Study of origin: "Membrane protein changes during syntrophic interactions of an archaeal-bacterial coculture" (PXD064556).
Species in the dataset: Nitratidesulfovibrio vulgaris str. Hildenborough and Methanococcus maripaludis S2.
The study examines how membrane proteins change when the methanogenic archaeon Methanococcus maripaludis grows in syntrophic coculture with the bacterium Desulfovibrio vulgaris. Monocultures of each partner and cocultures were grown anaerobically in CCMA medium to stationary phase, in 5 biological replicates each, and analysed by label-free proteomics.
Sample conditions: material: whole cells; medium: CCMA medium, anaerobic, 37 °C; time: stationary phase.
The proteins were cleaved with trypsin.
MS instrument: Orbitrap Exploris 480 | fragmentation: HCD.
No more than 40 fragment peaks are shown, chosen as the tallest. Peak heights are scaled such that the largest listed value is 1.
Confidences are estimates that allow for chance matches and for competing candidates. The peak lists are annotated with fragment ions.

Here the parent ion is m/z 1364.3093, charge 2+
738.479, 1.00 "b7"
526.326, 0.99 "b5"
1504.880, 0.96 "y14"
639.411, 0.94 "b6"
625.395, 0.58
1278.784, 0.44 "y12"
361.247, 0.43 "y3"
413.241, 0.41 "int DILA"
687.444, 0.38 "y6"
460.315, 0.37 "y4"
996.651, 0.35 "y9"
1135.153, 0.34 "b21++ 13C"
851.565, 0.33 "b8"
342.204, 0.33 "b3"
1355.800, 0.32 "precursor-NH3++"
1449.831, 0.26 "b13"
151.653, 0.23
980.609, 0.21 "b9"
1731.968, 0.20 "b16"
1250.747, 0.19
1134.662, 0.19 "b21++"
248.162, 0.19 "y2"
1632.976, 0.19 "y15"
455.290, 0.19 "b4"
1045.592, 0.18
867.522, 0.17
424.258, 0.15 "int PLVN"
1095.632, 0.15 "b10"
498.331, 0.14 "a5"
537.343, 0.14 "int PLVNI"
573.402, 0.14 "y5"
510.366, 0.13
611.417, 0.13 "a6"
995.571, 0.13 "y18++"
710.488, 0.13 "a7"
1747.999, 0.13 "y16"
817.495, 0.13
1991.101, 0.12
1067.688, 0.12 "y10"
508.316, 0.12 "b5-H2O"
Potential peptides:
1. LDILALVLEDKPEPNAPLVNIVLTK (99%)
Precursor mass error: +7.6 ppm
Intensity explained: 86%
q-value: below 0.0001
Protein's organism: Nitratidesulfovibrio vulgaris
Measured neutral mass: 2726.604 Da
Residues the ladder does not order: L1-I3, P12-E13, P14-N15, P17-V19, T24-K25